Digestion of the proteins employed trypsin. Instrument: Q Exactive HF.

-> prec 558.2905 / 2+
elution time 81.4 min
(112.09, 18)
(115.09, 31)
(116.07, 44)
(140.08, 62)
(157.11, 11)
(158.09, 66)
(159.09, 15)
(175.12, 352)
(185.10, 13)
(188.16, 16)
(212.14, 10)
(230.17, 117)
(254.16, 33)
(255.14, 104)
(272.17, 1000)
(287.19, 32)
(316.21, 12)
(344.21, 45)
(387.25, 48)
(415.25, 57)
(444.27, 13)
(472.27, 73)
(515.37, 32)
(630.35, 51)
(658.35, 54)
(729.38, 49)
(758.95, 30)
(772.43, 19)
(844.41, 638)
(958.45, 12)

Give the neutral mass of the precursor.
It is 1114.566 Da, since (m/z − 1.00728) × 2 gives that value.

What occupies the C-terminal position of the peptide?
Arginine, R.

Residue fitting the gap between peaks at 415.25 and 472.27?
The distance between the peaks is 57.02, which fits the residue mass of glycine (G), 57.02.

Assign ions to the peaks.
175.12 y(1) +R | 272.17 y(2) +P | 287.19 b(1) +[+229.1629]-G | 344.21 b(2) +G | 415.25 b(3) +A | 472.27 b(4) +G | 658.35 b(5) +W | 729.38 b(6) +A | 844.41 b(7) +D | 157.11 y(1)-18 | 158.09 y(1)-17 | 254.16 y(2)-18 | 255.14 y(2)-17 | 316.21 a(2) | 387.25 a(3) | 444.27 a(4) | 630.35 a(5) | 112.09 imm. R-17 | 159.09 imm. W | 230.17 cleaved tag

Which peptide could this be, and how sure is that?
[+229.1629]-GGAGWADPR (confidence 99%)

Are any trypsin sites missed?
No, none.

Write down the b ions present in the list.
b1, b2, b3, b4, b5, b6 and b7.

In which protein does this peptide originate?
Inhibitor of nuclear factor kappa-B kinase-interacting protein (Ikbip, Q5EAJ6, Rattus norvegicus), residues 33 to 41 (shared; other genes: 1).